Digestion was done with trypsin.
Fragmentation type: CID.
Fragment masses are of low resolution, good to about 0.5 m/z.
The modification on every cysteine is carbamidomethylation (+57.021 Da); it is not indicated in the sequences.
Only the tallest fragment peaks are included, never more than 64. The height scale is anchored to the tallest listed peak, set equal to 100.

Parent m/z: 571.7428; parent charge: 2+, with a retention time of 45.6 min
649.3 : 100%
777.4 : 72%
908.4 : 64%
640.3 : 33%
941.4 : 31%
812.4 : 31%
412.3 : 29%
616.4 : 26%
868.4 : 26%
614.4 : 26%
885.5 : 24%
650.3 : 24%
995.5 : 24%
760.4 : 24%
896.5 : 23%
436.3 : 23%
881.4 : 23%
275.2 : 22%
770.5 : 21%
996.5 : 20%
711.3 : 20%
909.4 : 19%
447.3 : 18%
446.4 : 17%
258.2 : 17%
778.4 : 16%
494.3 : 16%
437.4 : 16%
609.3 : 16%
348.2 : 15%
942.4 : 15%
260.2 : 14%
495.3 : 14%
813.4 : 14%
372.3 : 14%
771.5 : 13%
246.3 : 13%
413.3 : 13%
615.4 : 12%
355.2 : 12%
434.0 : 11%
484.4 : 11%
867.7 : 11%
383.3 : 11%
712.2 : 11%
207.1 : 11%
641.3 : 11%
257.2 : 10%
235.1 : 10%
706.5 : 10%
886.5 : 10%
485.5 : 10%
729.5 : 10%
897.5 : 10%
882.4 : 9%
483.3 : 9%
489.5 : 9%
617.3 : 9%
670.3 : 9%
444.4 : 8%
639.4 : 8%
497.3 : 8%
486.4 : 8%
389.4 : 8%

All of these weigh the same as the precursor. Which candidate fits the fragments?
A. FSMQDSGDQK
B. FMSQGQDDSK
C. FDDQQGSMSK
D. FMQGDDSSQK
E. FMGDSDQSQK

A fits best.

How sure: confident
Matched peaks:
- y(6), 649.3
- y(7), 777.4
- y(8), 908.4
- b(8), 868.4
- y(6) isotope, 650.3
- y(9), 995.5
- y(7)-17, 760.4
- y(2), 275.2
- y(8) isotope, 909.4
- y(4), 447.3
- y(2)-17, 258.2
- y(7) isotope, 778.4
- b(4), 494.3
- b(5), 609.3
- b(3)-18, 348.2
- a(2), 207.1
- y(2)-18, 257.2
- b(2), 235.1
- y(7)^2, 389.4